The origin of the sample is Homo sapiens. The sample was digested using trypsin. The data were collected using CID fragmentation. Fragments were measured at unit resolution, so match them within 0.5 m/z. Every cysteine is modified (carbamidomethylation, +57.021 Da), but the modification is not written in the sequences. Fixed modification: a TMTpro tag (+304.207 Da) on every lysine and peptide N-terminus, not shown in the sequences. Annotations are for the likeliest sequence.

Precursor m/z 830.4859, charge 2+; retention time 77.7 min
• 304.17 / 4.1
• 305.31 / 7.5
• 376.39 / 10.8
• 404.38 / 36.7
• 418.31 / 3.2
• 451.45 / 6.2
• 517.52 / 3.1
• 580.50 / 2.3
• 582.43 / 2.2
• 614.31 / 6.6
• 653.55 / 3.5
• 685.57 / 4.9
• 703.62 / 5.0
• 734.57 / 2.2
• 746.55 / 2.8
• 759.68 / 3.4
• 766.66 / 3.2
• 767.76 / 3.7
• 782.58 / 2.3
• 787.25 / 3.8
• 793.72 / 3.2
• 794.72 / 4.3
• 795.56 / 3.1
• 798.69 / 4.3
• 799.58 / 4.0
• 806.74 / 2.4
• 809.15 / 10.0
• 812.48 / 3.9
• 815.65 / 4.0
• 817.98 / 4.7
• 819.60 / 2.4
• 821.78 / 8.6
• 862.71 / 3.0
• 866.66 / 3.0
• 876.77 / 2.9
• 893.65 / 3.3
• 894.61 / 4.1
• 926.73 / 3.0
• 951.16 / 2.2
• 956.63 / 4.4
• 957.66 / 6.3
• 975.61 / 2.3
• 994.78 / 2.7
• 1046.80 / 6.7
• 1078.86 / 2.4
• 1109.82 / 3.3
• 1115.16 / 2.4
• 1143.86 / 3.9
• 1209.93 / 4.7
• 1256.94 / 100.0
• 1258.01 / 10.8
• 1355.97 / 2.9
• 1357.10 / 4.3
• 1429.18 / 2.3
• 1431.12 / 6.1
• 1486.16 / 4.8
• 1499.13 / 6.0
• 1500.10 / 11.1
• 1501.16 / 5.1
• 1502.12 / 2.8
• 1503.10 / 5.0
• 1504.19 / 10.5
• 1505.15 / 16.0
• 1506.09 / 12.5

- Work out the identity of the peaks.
  - y2 +ER, 304.17
- y6, 734.57
- y7 +Q, 862.71
- y8 +L, 975.61
- y9 +A, 1046.80
- y10++ +L, 580.50
- y11 +P, 1256.94
- b1 +V, 404.38
- b4 +PLA, 685.57
- b5 +L, 798.69
- b6 +Q, 926.73
- b10, 1357.10
- b11 +E, 1486.16
- y8-H2O, 957.66
- b9-H2O, 1209.93
- a1, 376.39
- prec-H2O++, 821.78
- y11 isotope, 1258.01

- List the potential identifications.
  VPLALQTSIEER
Confidence: very strong

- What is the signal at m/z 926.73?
  The ion b6 accounts for m/z 926.73: the first 6 residues (VPLALQ), charge 1+.

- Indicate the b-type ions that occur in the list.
  b1, b4, b5, b6, b10 and b11.